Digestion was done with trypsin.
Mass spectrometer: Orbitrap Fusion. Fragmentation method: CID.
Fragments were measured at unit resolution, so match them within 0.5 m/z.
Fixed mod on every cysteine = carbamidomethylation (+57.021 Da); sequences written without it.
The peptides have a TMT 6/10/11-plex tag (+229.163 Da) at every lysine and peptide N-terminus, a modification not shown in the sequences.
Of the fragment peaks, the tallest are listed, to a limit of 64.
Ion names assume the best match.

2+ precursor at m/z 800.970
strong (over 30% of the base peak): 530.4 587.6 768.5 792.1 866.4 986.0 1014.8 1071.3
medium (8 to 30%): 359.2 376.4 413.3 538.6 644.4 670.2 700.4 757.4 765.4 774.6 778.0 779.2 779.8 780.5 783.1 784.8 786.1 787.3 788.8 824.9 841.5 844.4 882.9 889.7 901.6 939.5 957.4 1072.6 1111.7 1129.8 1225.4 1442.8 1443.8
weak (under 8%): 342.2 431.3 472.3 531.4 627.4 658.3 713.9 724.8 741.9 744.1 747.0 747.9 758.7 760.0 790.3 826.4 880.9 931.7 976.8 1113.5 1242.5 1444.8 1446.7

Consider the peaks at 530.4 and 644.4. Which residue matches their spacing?
The observed gap, 114.0, agrees with the residue mass of asparagine (N), 114.0.

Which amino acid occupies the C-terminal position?
K, that is, lysine.

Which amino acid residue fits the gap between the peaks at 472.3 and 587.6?
Spacing 115.3 -> aspartate (D), residue mass 115.0.

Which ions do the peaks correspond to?
y1 = 376.4 | y3 = 530.4 | y4 = 644.4 | y7 = 901.6 | y8 = 1014.8 | y9 = 1129.8 | b1 = 359.2 | b2 = 472.3 | b3 = 587.6 | b4 = 700.4 | b7 = 957.4 | b8 = 1071.3 | y4-NH3 = 627.4 | y9-H2O = 1111.7 | b7-H2O = 939.5 | y5 or b5 = 757.4 | y6 or b6 = 844.4 | prec-H2O²⁺ = 792.1 | y3 M+1 = 531.4

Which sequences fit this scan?
ELDLGSLNPGK
Reliability: very high, 99%

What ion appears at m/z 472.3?
The ion b2 gives the peak at m/z 472.3; it corresponds to the first 2 residues (EL), charge 1+.

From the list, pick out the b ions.
b1, b2, b3, b4, b7 and b8.

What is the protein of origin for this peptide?
Hexokinase HKDC1 (HKDC1, Q2TB90), residues 280 to 290.